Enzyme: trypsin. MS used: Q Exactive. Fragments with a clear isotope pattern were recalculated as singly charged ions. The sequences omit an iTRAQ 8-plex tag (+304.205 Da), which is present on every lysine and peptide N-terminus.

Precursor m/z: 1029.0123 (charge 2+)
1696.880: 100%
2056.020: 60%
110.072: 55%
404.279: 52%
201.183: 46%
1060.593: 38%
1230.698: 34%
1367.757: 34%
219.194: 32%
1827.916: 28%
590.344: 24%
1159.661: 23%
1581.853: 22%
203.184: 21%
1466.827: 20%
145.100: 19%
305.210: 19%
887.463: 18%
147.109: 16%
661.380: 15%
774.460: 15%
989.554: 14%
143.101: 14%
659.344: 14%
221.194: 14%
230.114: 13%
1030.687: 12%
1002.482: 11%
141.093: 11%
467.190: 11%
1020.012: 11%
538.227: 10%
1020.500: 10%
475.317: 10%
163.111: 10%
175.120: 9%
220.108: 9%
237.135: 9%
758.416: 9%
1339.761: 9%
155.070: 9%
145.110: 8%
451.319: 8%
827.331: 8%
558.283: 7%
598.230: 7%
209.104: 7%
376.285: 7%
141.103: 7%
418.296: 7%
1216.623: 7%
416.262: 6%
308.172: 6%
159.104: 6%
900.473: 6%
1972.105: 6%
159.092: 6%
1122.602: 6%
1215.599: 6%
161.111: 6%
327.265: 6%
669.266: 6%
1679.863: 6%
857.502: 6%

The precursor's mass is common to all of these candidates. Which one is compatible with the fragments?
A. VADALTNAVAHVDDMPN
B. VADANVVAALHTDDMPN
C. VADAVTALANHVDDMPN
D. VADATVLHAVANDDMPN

Select A (VADALTNAVAHVDDMPN). The b and y ion matches total 16 for A, 9 for B, 12 for C and 9 for D.

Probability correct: 99%
Labelled peaks:
- 230.114: y2
- 827.331: y7
- 404.279: b1
- 475.317: b2
- 590.344: b3
- 661.380: b4
- 774.460: b5
- 989.554: b7
- 1060.593: b8
- 1159.661: b9
- 1230.698: b10
- 1367.757: b11
- 1466.827: b12
- 1581.853: b13
- 1696.880: b14
- 1827.916: b15
- 857.502: b6-H2O
- 1679.863: b14-NH3
- 376.285: a1
- 1339.761: a11
- 1020.012: parent-H2O++
- 1020.500: parent-NH3++
- 209.104: internal AH
- 237.135: internal HV
- 308.172: internal VAH
- 467.190: internal HVDD
- 110.072: imm(H)
- 305.210: intact tag